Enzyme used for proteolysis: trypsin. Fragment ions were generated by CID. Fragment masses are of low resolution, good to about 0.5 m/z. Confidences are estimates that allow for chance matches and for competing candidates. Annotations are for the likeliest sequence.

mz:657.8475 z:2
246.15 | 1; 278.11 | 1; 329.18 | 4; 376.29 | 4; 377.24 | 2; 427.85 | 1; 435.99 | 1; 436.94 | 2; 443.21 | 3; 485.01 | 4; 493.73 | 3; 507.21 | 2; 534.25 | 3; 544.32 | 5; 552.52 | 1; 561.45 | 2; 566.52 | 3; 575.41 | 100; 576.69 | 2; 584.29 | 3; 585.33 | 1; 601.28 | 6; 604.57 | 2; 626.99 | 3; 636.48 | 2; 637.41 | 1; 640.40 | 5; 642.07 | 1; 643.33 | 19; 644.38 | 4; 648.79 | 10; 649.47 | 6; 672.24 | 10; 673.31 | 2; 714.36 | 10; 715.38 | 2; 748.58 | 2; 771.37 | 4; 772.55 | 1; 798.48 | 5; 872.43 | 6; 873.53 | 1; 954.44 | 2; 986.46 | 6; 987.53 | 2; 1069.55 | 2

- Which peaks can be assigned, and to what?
  * 329.18 = y2
* 443.21 = y3
* 601.28 = y5
* 672.24 = y6
* 643.33 = b4
* 714.36 = b5
* 872.43 = b7
* 986.46 = b8
* 584.29 = y5-17
* 648.79 = precursor-18(2+)
* 585.33 = y5-17 iso1
* 644.38 = b4 iso1
* 673.31 = y6 iso1
* 715.38 = b5 iso1
* 873.53 = b7 iso1
* 987.53 = b8 iso1

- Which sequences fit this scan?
    [+229.1629]-SQVVAGTNYF | 99%